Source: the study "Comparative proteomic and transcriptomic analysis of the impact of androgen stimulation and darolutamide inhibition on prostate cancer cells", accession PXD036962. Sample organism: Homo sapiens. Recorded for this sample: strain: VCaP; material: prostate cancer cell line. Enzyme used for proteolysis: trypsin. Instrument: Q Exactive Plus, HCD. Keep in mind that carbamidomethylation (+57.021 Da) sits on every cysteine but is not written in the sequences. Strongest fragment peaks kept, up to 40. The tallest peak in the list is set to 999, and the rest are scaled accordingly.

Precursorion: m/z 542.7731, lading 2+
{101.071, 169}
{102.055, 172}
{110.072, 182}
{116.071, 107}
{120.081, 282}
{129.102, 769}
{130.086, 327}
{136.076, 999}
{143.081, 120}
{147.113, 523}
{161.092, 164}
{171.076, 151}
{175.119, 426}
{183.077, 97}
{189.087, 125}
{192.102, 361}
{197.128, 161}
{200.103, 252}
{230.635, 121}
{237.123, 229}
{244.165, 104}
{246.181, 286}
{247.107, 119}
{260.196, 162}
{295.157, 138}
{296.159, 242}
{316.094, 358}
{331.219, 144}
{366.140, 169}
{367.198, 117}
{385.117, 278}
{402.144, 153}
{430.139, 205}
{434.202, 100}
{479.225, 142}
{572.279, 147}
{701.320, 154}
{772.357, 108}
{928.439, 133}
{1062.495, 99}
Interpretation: (-17.03)-QLAAEEERR
Confidence: 99%
Modified residues: cyclisation to pyroglutamate on the N-terminus | Monoisotopic mass: 1083.5309 Da | Backbone bonds with an ion: 5 of 8 | Neutral mass: 1083.532 Da | Stretches of unproven order: Q1-A3
Identified fragments:
{101.071, 169} immonium Q
{102.055, 172} immonium E
{110.072, 182} ?
{116.071, 107} ?
{120.081, 282} ?
{129.102, 769} ?
{130.086, 327} ?
{136.076, 999} ?
{143.081, 120} ?
{147.113, 523} ?
{161.092, 164} ?
{171.076, 151} ?
{175.119, 426} y1
{183.077, 97} ?
{189.087, 125} ?
{192.102, 361} ?
{197.128, 161} a2
{200.103, 252} ?
{230.635, 121} ?
{237.123, 229} ?
{244.165, 104} ?
{246.181, 286} ?
{247.107, 119} ?
{260.196, 162} ?
{295.157, 138} y4^2
{296.159, 242} b3
{316.094, 358} ?
{331.219, 144} y2
{366.140, 169} ?
{367.198, 117} b4
{385.117, 278} ?
{402.144, 153} ?
{430.139, 205} ?
{434.202, 100} ?
{479.225, 142} ?
{572.279, 147} y4-NH3
{701.320, 154} y5-NH3
{772.357, 108} y6-NH3
{928.439, 133} ?
{1062.495, 99} ?